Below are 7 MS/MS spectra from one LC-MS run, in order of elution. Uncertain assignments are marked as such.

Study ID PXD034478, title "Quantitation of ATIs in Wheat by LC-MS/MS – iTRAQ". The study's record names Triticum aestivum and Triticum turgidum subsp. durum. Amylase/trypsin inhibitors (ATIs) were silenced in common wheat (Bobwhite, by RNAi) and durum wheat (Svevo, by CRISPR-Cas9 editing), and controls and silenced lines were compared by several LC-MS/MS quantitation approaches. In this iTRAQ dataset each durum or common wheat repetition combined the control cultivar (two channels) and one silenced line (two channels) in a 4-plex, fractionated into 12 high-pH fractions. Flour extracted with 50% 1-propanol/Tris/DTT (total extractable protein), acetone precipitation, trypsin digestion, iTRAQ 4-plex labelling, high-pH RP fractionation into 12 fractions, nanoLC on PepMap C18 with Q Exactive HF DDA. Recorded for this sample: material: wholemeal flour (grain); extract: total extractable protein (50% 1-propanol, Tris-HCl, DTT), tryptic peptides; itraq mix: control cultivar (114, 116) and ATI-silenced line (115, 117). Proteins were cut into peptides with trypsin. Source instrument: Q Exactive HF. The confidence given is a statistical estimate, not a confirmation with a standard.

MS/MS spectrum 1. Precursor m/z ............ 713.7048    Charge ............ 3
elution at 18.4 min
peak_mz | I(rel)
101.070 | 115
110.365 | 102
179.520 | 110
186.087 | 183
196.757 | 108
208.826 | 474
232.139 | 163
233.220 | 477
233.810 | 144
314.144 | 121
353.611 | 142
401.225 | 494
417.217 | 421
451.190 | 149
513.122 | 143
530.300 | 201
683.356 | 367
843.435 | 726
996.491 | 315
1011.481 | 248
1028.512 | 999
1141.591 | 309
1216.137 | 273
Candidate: (itraq4)-QQPGQGQQIGQGQQLGQGR as its M+2 isotope
Confidence in the match: 90%
Annotation:
1028.512  y10
843.435  y8
401.225  b2
417.217  y4
683.356  b5
996.491  b8
1141.591  y11
1011.481  y10-17
530.300  y5
186.087  int(GQ)
232.139  y2
314.144  int(QGQ)
101.070  Imm-Q

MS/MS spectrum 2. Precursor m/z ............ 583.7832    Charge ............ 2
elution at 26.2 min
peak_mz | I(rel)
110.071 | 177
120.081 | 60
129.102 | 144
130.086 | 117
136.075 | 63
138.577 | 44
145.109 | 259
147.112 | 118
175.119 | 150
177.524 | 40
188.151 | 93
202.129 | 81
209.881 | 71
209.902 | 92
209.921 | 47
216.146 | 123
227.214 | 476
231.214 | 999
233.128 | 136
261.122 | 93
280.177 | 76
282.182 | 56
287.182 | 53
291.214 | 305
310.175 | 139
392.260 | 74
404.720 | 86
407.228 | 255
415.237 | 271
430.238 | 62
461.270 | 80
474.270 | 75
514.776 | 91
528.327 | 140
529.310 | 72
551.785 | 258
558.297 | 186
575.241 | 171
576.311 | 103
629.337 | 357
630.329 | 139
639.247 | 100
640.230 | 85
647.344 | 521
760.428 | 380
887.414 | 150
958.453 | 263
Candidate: (itraq4)-AAQLPAM(ox)C(mmts)R
Confidence in the match: 60%
Annotation:
415.237  b3
145.109  intact tag
551.785  p-64^2
575.241  y5-64
175.119  y1
887.414  y8-64
528.327  b4
216.146  b1
639.247  y5
188.151  a1
287.182  b2

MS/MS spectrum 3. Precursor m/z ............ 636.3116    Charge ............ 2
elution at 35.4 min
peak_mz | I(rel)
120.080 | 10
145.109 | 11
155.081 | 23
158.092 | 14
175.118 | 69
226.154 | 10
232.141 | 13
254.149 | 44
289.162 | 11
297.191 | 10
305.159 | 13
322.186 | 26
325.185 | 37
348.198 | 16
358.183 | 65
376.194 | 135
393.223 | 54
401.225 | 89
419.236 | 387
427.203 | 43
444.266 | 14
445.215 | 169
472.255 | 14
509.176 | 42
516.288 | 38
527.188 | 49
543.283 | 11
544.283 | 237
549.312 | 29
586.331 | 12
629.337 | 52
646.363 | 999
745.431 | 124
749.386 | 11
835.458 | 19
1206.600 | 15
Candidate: (itraq4)-SGSC(mmts)VPGVAFR as its M+2 isotope
Confidence in the match: 90%
Annotation:
646.363  y6
376.194  b3
745.431  y7
175.118  y1
358.183  b3-18
393.223  y3
629.337  y6-17
254.149  int(VPG)
325.185  int(PGVA)
549.312  y5
322.186  y2
155.081  int(PG)
348.198  a3
158.092  y1-17
472.255  int(PGVAF)
232.141  b1
305.159  y2-17
145.109  intact tag
289.162  b2
120.080  Imm-F

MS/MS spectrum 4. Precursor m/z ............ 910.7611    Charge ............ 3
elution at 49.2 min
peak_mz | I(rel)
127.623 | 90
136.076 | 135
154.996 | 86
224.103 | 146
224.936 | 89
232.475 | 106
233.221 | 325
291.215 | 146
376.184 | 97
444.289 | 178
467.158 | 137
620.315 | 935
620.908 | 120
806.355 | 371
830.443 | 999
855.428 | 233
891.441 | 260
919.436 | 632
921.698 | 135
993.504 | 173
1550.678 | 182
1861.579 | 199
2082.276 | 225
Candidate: (itraq4)-M(ox)QQGSGGLPSGYGEGGNYPLPGSGFR
Confidence in the match: 60%
Annotation:
830.443  y8
620.315  y6
919.436  b8
806.355  b7
891.441  a8
993.504  y9
136.076  Imm-Y

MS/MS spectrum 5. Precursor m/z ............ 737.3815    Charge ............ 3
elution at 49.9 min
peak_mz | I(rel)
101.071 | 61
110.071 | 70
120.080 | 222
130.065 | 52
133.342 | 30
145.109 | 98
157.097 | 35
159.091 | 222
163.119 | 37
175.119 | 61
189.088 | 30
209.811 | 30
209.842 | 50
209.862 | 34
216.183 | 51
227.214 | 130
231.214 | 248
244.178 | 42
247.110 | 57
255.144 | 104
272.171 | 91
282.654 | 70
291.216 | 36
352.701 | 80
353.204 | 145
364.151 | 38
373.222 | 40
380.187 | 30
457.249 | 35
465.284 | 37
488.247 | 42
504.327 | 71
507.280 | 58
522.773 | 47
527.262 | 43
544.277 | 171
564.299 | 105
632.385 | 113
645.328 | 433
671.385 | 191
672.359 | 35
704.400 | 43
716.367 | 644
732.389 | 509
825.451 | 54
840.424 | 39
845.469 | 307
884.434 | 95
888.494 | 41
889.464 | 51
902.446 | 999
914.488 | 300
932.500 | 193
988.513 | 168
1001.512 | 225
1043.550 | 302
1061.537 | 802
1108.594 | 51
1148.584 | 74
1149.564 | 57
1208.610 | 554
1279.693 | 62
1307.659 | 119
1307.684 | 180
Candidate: (itraq4)-AHPGGPALSEFVWATGNTPR as its M+1 isotope
Confidence in the match: 99%
Annotation:
902.446  y8
1061.537  b10
716.367  y7
1208.610  b11
732.389  b7
645.328  y6
845.469  b8
1043.550  b10-18
914.488  b9-18
1001.512  y9
159.091  Imm-W
120.080  Imm-F
932.500  b9
1307.684  b12
544.277  y5
353.204  b2
564.299  b5
255.144  y2-17
145.109  intact tag
884.434  y8-18
272.171  y2
1148.584  y10
282.654  b5^2
110.071  Imm-H
1279.693  a12
175.119  y1
507.280  b4
527.262  y5-17
373.222  y3
364.151  int(SEF)

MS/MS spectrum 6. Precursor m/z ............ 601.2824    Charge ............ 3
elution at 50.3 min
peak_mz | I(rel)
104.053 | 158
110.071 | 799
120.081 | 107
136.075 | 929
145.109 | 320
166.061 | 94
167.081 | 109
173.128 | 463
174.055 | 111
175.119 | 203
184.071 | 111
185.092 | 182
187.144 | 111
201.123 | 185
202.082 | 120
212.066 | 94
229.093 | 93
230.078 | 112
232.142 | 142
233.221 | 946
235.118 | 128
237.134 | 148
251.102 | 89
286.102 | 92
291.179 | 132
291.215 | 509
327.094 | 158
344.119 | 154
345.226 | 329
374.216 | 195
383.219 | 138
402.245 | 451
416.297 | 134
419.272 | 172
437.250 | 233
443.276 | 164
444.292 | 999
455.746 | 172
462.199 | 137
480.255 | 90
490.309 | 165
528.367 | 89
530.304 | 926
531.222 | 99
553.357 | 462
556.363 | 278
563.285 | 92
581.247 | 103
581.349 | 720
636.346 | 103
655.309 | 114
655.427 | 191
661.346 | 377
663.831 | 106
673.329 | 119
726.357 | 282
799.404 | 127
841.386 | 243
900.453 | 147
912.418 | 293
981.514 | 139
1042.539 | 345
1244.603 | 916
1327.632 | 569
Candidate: (itraq4)-SAVQMYADYM(ox)ASFR as its M+2 isotope
Confidence in the match: 50%
Annotation:
136.075  Imm-Y
530.304  b4
402.245  b3
661.346  b5
145.109  intact tag
912.418  y8-64
726.357  y6-64
841.386  y7-64
175.119  y1
104.053  Imm-M
232.142  b1
120.081  Imm-F
480.255  y4

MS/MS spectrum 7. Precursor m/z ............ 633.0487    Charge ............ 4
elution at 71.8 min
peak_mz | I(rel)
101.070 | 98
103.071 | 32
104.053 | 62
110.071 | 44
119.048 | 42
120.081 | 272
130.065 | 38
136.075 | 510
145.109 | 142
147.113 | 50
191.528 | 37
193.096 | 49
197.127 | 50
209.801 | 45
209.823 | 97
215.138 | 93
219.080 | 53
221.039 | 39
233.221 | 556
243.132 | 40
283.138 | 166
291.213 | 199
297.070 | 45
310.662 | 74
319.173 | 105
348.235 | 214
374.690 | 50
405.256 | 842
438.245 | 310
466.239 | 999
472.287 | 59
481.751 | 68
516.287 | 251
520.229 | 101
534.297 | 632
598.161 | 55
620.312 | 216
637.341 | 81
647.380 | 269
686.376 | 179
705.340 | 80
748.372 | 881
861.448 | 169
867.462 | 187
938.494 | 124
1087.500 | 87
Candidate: (itraq4)-SAYPGQITSN(deam)MFC(mmts)AGYLEGGK(itraq4)
Confidence in the match: 90%
Annotation:
466.239  b3
748.372  b6
405.256  y3
534.297  y4
136.075  Imm-Y
438.245  a3
120.081  Imm-F
647.380  y5
516.287  y4-18
620.312  b5
348.235  y2
291.213  y1
867.462  y7
861.448  b7
283.138  int(PGQ)
145.109  intact tag
938.494  y8
101.070  Imm-Q
215.138  int(IT)
1087.500  y9
104.053  Imm-M
197.127  int(IT-18)
297.070  int(FC(mmts))
243.132  int(LE)
221.039  int(C(mmts)A)